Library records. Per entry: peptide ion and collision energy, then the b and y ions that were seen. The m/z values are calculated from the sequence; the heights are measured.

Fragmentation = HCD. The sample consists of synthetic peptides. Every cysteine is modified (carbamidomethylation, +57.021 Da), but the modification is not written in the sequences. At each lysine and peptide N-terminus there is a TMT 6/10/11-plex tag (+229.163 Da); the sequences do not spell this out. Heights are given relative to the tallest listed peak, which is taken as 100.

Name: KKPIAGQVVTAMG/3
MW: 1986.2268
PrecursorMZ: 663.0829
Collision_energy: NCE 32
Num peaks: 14
207.080 33 y2
278.117 3 y3
294.218 3 b1^2
379.165 2 y4
472.847 7 b2^2
577.915 8 b4^2
587.428 3 b1
613.434 8 b5^2
641.944 11 b6^2
705.974 100 b7^2
755.508 92 b8^2
805.042 44 b9^2
855.566 26 b10^2
891.084 15 b11^2

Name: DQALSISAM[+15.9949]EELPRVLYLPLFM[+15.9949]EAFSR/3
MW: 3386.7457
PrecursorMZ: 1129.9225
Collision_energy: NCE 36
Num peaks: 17
175.119 44 y1
345.197 100 b1
473.256 67 b2
480.257 56 y4
544.293 78 b3
609.299 11 y5
657.377 89 b4
744.409 67 b5
857.493 56 b6
944.525 33 b7
984.542 11 y16^2
1015.562 22 b8
1081.572 78 b17^2
1113.540 22 y9
1138.114 33 b18^2
1162.598 22 b9
1420.683 11 b11

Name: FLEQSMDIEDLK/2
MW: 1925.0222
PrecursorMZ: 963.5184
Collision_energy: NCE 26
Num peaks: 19
376.276 55 y1
377.239 25 b1
489.360 100 y2
490.323 14 b2
604.387 23 y3
619.365 33 b3
733.429 15 y4
747.424 19 b4
834.456 11 b5
846.513 40 y5
961.540 7 y6
1080.523 27 b7
1092.581 9 y7
1179.613 15 y8
1307.671 15 y9
1436.714 6 y10
1437.677 38 b10
1549.798 7 y11
1550.761 11 b11

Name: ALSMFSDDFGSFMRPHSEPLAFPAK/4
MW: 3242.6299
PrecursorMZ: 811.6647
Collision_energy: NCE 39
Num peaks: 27
272.686 34 y3^2
301.207 7 b1
346.221 4 y4^2
376.276 35 y1
414.291 8 b2
447.313 32 y2
501.323 16 b3
544.366 100 y3
632.364 28 b4
685.992 2 b16^3
691.434 18 y4
715.003 4 b17^3
758.017 8 b18^3
762.471 11 y5
779.432 17 b5
790.368 12 b19^3
866.464 6 b6
875.555 2 y6
911.429 7 b14^2
972.608 3 y7
981.491 9 b7
1001.033 5 y16^2
1028.484 7 b16^2
1096.518 28 b8
1136.522 14 b18^2
1241.590 4 b20^2
1277.109 3 b21^2

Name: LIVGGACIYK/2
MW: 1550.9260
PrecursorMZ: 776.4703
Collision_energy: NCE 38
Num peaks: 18
343.254 100 b1
376.276 39 y1
456.338 75 b2
539.339 36 y2
555.407 30 b3
612.428 12 b4
652.423 11 y3
669.450 11 b5
740.487 10 b6
812.454 11 y4
883.491 5 y5
900.517 16 b7
940.512 9 y6
997.534 31 y7
1013.602 8 b8
1096.602 22 y8
1176.665 4 b9
1209.686 13 y9

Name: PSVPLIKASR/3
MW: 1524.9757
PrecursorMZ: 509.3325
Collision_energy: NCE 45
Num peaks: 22
175.119 75 y1
262.151 6 y2
333.188 14 y3
345.727 1 y4^2
402.269 1 y5^2
414.255 79 b2
458.811 2 y6^2
507.337 36 y7^2
513.323 97 b3
556.871 5 y8^2
597.405 8 b7^2
600.387 3 y9^2
610.376 8 b4
632.923 2 b8^2
690.446 12 y4
723.460 26 b5
803.530 8 y5
836.544 7 b6
916.614 9 y6
1013.667 100 y7
1112.735 6 y8
1199.767 18 y9

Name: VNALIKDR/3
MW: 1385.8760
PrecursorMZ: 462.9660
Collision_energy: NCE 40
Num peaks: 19
175.119 100 y1
290.146 5 y2
324.206 2 y3^2
329.239 20 b1
380.748 3 y4^2
437.290 2 y5^2
443.282 42 b2
472.808 7 y6^2
514.319 63 b3
529.830 14 y7^2
549.376 6 b6^2
606.889 29 b7^2
627.403 38 b4
647.404 4 y3
740.487 12 b5
760.488 7 y4
873.572 4 y5
944.609 5 y6
1058.652 17 y7